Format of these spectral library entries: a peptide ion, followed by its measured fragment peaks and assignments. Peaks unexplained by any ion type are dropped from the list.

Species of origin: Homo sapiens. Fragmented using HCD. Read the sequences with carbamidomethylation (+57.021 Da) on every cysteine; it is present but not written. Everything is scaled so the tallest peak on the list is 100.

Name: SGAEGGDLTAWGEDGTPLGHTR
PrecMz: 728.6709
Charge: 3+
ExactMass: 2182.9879
peakList:
  117.066: 11.16  # a2+
  129.066: 5.59  # internal GA
  145.061: 55.47  # b2+
  159.091: 28.22  # immonium W
  173.092: 10.36  # internal TA
  175.119: 7.84  # y1+
  201.087: 17.02  # internal AE
  216.098: 42.63  # b3+
  276.166: 12.89  # y2+
  317.145: 4.92  # a4+
  327.129: 7.02  # b4-H2O+
  340.695: 19.85  # y6++
  345.140: 14.12  # b4+
  359.119: 6.19  # internal EGGD
  384.150: 6.95  # b5-H2O+
  413.225: 10.75  # y3+
  470.247: 25.10  # y4+
  488.177: 5.75  # internal WGED
  570.279: 8.25  # y11++
  574.210: 8.13  # b7+
  583.333: 8.78  # y5+
  654.305: 4.45  # y12-H2O++
  654.804: 7.05  # y12-NH3++
  663.311: 17.58  # y12++
  680.383: 100.00  # y6+
  698.834: 9.15  # y13++
  699.340: 11.04  # y13++ isotope
  749.354: 8.66  # y14++
  749.859: 10.12  # y14++ isotope
  770.338: 5.51  # b9-H2O+
  781.429: 6.71  # y7+
  805.908: 6.42  # y15++
  838.453: 34.13  # y8+
  841.366: 5.88  # b10-H2O+
  859.372: 5.94  # b10+
  891.922: 4.55  # y17++
  892.430: 8.09  # y17++ isotope
  911.929: 7.13  # y18-NH3++
  920.436: 21.18  # y18++
  920.936: 27.10  # y18++ isotope
  953.479: 26.37  # y9+
  975.947: 6.82  # y19-H2O++
  984.950: 8.22  # y19++
  985.457: 11.90  # y19++ isotope
  1082.515: 11.89  # y10+
  1121.528: 6.92  # y11-H2O+
  1139.541: 58.01  # y11+
  1325.623: 26.22  # y12+
  1396.672: 11.15  # y13+
  1497.714: 5.14  # y14+
  1498.725: 5.70  # y14+ isotope
Match confidence: near certain

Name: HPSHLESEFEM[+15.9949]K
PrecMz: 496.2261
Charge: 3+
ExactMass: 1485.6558
peakList:
  110.071: 100.00  # immonium H
  120.081: 16.60  # immonium F
  129.102: 26.44  # y1-H2O+
  130.086: 7.42  # y1-NH3+
  147.113: 8.31  # y1+
  217.081: 2.71  # internal ES
  225.098: 3.78  # internal SH
  230.109: 6.31  # b4++
  230.149: 8.70  # y2-CH4SO+
  235.118: 14.06  # b2+
  277.117: 3.66  # y2-NH3+
  286.650: 3.31  # b5++
  294.148: 9.21  # y2+
  304.140: 6.00  # b3-H2O+
  322.149: 5.59  # b3+
  351.172: 8.93  # b6++
  394.686: 3.33  # b7++
  423.187: 4.85  # y3+
  435.233: 3.37  # internal PSHL
  441.199: 6.67  # b4-H2O+
  450.202: 4.35  # b8-H2O++
  459.209: 24.18  # b4+
  474.892: 3.68  # precursor-CH4SO+++
  475.231: 3.72  # precursor-CH4SO+++ isotope
  506.262: 3.56  # y4-CH4SO+
  551.261: 3.99  # y9-CH4SO++
  564.275: 3.30  # internal PSHLE
  570.259: 3.48  # y4+
  583.262: 2.73  # y9++
  597.264: 2.70  # b10++
  635.304: 2.73  # y5-CH4SO+
  722.332: 8.51  # y6-CH4SO+
  786.332: 4.38  # y6+
  851.378: 6.09  # y7-CH4SO+
  915.372: 4.06  # y7+
  964.461: 2.71  # y8-CH4SO+
Match confidence: near certain

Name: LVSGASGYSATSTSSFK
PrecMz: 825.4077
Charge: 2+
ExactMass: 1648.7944
peakList:
  120.081: 13.95  # immonium F
  129.103: 38.53  # y1-H2O+
  130.086: 6.91  # y1-NH3+
  136.076: 21.52  # immonium Y
  145.061: 20.20  # internal SG
  147.113: 22.06  # y1+
  159.077: 4.27  # internal AS
  185.165: 100.00  # a2+
  213.160: 48.31  # b2+
  216.097: 31.56  # internal SGA
  282.182: 14.76  # b3-H2O+
  294.180: 6.86  # y2+
  300.192: 6.61  # b3+
  303.130: 4.96  # internal SGAS
  381.211: 11.61  # y3+
  468.245: 15.31  # y4+
  569.294: 12.53  # y5+
  656.330: 21.47  # y6+
  757.375: 23.40  # y7+
  828.411: 27.70  # y8+
  897.432: 5.16  # y9-H2O+
  915.442: 56.90  # y9+
  1078.502: 16.22  # y10+
  1135.525: 50.05  # y11+
  1204.543: 5.37  # y12-H2O+
  1222.564: 44.24  # y12+
  1293.598: 5.80  # y13+
  1350.613: 13.27  # y14+
  1419.639: 4.57  # y15-H2O+
  1437.650: 53.93  # y15+
Match confidence: near certain

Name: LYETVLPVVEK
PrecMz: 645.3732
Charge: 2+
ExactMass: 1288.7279
peakList:
  129.103: 5.15  # y1-H2O+
  130.087: 3.73  # y1-NH3+
  136.076: 64.55  # immonium Y
  147.113: 8.22  # y1+
  169.134: 4.15  # internal PV-CO
  197.129: 8.48  # internal PV
  249.160: 100.00  # a2+
  258.146: 4.95  # y2-H2O+
  265.119: 6.90  # internal YE-CO
  276.157: 6.66  # y2+
  277.155: 38.53  # b2+
  293.114: 9.47  # internal YE
  296.197: 10.61  # internal PVV
  310.213: 3.58  # internal VLP
  312.156: 8.30  # internal ETV-H2O
  330.168: 6.71  # internal ETV
  375.225: 15.37  # y3+
  406.199: 6.63  # b3+
  409.282: 4.36  # internal VLPV
  425.241: 12.83  # internal PVVE
  443.252: 4.32  # internal ETVL
  489.236: 5.87  # b4-H2O+
  571.347: 68.90  # y5+
  588.305: 4.83  # b5-H2O+
  684.431: 35.64  # y6+
  783.499: 16.81  # y7+
  884.548: 32.10  # y8+
  995.581: 8.81  # y9-H2O+
  1013.591: 39.84  # y9+
  1176.658: 4.60  # y10+
Match confidence: near certain